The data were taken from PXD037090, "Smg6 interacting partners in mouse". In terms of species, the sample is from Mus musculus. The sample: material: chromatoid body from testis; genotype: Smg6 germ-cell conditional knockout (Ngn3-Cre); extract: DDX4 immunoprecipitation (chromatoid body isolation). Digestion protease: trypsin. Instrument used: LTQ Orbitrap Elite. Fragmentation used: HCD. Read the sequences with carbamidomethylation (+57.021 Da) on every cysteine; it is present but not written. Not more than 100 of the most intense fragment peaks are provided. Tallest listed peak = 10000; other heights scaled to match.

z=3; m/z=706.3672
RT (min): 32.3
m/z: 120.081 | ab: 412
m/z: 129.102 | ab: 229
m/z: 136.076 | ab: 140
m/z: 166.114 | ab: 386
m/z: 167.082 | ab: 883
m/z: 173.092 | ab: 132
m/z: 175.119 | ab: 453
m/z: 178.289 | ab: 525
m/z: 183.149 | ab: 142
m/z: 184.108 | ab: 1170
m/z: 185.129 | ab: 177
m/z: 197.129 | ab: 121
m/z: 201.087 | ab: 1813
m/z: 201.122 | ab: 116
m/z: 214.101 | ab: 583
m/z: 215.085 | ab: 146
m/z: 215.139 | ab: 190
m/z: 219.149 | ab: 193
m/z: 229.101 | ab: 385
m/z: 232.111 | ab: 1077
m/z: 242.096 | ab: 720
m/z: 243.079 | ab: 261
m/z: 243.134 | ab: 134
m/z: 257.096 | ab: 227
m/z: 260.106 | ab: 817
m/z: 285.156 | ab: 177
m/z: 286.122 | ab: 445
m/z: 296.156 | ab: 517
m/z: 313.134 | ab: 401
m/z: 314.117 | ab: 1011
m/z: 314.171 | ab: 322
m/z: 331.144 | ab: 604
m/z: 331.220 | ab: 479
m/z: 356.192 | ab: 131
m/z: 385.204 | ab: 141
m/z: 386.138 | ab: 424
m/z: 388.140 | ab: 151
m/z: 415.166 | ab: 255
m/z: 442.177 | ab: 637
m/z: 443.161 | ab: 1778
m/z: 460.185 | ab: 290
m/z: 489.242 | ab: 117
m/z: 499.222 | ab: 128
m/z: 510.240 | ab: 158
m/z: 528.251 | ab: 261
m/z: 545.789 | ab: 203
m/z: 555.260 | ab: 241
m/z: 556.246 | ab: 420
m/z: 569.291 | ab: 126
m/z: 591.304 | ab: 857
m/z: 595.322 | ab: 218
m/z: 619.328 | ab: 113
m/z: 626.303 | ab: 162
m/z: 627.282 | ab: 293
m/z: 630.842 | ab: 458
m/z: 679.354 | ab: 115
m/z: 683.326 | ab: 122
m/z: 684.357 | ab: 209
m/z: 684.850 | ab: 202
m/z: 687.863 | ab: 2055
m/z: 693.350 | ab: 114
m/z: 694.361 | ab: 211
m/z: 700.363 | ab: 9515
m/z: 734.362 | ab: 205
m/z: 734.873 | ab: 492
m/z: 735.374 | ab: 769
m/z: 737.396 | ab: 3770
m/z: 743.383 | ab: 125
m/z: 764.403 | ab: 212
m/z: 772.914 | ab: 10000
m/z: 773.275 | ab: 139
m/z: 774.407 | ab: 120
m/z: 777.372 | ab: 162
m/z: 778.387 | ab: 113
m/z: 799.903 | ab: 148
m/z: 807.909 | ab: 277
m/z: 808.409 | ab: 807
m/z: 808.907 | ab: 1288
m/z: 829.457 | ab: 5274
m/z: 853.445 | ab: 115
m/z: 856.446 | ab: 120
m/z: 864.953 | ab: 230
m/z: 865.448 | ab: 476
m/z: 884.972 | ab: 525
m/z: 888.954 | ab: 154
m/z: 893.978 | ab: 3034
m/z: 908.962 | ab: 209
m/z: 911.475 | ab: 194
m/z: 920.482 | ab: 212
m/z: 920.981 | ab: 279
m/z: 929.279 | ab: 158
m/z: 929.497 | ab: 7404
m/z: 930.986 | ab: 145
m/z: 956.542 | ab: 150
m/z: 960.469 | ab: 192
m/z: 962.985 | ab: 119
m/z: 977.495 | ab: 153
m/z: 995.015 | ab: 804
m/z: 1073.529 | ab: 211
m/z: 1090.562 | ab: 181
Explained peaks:
- 175.12: y1 +R
- 331.22: y2 +R
- 166.11: y2++
- 591.30: y4 +ME
- 296.16: y4++
- 777.37: y6 +AD
- 489.24: y8++ +TV
- 1090.56: y9 +L
- 545.79: y9++
- 595.32: y10++ +V
- 630.84: y11++ +A
- 687.86: y12++ +N
- 737.40: y13++ +V
- 772.91: y14++ +A
- 829.46: y15++ +I
- 893.98: y16++ +E
- 929.50: y17++ +A
- 995.02: y18++ +M
- 260.11: b2 +QM
- 331.14: b3 +A
- 460.19: b4 +E
- 743.38: b7 +IAV
- 679.35: y12-NH3++
- 764.40: y14-NH3++
- 884.97: y16-H2O++
- 920.48: y17-H2O++
- 920.98: y17-NH3++
- 242.10: b2-H2O
- 243.08: b2-NH3
- 313.13: b3-H2O
- 314.12: b3-NH3
- 442.18: b4-H2O
- 443.16: b4-NH3
- 555.26: b5-H2O
- 556.25: b5-NH3
- 626.30: b6-H2O
- 627.28: b6-NH3
- 962.99: b18-H2O++
- 232.11: a2
- 700.36: parent-H2O+++
- 173.09: int. AE-CO
- 185.13: int. IA
- 197.13: int. LT-H2O
- 201.09: int. AE
- 201.12: int. TV
- 215.14: int. LT
- 243.13: int. EI
- 285.16: int. AVN
- 314.17: int. AEI
- 356.19: int. AVNA
Putative peptide: QMAEIAVNAVLTVADMERR, firm
Mods: none | Elemental formula: C88H153N27O29S2 | Mass error: +1.4 ppm | Share of listed intensity explained: 80% | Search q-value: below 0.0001 | Source protein: T-complex protein 1 subunit epsilon (Cct5, P80316) | Species: Mus musculus | Order not shown by the fragments: T12-V13, A14-D15, M16-E17